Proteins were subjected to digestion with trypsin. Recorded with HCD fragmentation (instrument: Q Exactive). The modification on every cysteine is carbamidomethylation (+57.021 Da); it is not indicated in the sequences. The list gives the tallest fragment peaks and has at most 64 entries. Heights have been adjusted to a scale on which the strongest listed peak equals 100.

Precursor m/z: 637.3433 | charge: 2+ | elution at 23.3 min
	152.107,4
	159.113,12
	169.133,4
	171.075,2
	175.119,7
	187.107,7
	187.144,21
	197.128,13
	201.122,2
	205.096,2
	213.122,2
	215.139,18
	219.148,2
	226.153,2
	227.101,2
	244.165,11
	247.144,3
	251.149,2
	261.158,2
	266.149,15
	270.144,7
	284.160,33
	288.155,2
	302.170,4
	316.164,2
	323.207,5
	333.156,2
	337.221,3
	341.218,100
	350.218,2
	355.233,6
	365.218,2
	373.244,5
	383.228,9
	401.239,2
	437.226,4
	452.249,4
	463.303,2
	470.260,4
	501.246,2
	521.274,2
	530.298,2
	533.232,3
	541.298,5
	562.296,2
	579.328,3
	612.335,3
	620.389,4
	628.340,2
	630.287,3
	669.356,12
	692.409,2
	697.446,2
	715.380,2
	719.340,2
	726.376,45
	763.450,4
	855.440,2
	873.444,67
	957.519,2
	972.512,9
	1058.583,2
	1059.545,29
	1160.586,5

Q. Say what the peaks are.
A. 244.165 is y2 +PK | 341.218 is y3 +P | 470.260 is y4 +E | 541.298 is y5 +A | 612.335 is y6 +A | 669.356 is y7 +G | 726.376 is y8 +G | 873.444 is y9 +F | 437.226 is y9++ | 972.512 is y10 +V | 1059.545 is y11 +S | 1160.586 is y12 +T | 215.139 is b2 +LT | 302.170 is b3 +S | 401.239 is b4 +V | 226.153 is y2-H2O | 323.207 is y3-H2O | 452.249 is y4-H2O | 855.440 is y9-H2O | 521.274 is y11-H2O++ | 197.128 is b2-H2O | 284.160 is b3-H2O | 383.228 is b4-H2O | 530.298 is b5-H2O | 715.380 is b8-H2O | 187.144 is a2 | 373.244 is a4 | 628.340 is precursor-H2O++ | 159.113 is internal SV-CO | 187.107 is internal SV | 205.096 is internal FG | 219.148 is internal VF-CO | 227.101 is internal EP | 247.144 is internal VF | 270.144 is internal TSV-H2O | 288.155 is internal TSV | 333.156 is internal FGGA

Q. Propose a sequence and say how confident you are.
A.
1) LTSVFGGAAEPPK | secure, 99%

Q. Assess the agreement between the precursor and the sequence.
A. +0.5 ppm, based on a calculated m/z of 637.3430.